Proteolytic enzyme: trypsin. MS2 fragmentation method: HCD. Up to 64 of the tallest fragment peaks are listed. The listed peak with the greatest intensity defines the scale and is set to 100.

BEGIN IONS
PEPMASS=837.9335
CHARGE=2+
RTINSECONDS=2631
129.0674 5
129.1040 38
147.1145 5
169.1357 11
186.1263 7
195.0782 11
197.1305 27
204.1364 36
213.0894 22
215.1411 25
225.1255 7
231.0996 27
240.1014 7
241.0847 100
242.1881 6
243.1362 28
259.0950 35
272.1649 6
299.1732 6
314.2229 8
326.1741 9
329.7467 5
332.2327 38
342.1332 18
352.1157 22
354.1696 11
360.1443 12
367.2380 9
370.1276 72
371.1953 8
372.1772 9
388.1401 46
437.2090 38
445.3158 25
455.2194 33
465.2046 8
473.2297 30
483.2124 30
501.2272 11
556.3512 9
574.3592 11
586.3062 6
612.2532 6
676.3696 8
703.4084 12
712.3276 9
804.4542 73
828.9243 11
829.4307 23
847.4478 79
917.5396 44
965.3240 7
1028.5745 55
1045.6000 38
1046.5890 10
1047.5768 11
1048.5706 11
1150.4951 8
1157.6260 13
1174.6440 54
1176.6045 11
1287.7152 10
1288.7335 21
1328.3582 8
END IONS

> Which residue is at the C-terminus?
The residue is lysine (K).

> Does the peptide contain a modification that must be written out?
None.

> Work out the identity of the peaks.
b2-H2O 241.0847, y7 804.4542, b3-H2O 370.1276, y9-NH3 1028.5745, y10 1174.6440, b3 388.1401, y8 917.5396, y1-H2O 129.1040, y3 332.2327, y9 1045.6000, y2 204.1364, b2 259.0950, a4 473.2297, b4-H2O 483.2124, internal-EI 243.1362, internal-LT-H2O 197.1305, a2 231.0996, internal-LT 215.1411, y4 445.3158, y10-NH3 1157.6260, y6 703.4084, a3 360.1443, b4 501.2272, precursor-H2O++ 828.9243, y5 574.3592, y5-H2O 556.3512, y3-H2O 314.2229, internal-IEQ 371.1953, internal-EI-H2O 225.1255, y2-H2O 186.1263, b5-H2O 612.2532, internal-LK 242.1881, y1 147.1145

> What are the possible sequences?
EEEIEQLTEELKGK - 99%

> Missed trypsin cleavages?
It contains 1, located after K12.